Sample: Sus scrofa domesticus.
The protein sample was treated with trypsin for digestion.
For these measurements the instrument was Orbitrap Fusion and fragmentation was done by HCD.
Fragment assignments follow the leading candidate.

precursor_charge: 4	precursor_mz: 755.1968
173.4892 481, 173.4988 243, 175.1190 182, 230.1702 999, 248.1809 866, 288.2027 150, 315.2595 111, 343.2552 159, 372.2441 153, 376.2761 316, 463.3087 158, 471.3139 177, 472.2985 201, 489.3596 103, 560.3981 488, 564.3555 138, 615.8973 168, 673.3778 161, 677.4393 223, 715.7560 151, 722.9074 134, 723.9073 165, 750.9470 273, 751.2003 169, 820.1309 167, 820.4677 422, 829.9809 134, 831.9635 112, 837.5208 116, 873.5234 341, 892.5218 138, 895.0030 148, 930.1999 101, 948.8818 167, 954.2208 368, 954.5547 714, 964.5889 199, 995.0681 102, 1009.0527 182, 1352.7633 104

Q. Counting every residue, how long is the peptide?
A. It has 18 residues.

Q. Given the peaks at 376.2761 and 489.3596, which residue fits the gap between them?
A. Taking the difference yields 113.0835, in agreement with leucine or isoleucine (L/I), residue mass 113.0841.

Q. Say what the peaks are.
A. 376.2761: y1, 489.3596: y2, 560.3981: y3, 873.5234: y6, 615.8973: y7^2+, 892.5218: y17^3+, 343.2552: b1, 472.2985: b2, 673.3778: b7^2+, 723.9073: b8^2+, 829.9809: b10^2+, 715.7560: b12^3+, 820.1309: b15^3+, 315.2595: a1, 750.9470: parent-NH3^4+, 230.1702: cleaved tag, 751.2003: parent-NH3^4+ iso1, 820.4677: b15^3+ iso1

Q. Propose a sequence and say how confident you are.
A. [+229.1629]-IEWSK[+229.1629]NETVIEK[+229.1629]PTDALK[+229.1629]
Match confidence: very high
Could also be: n/a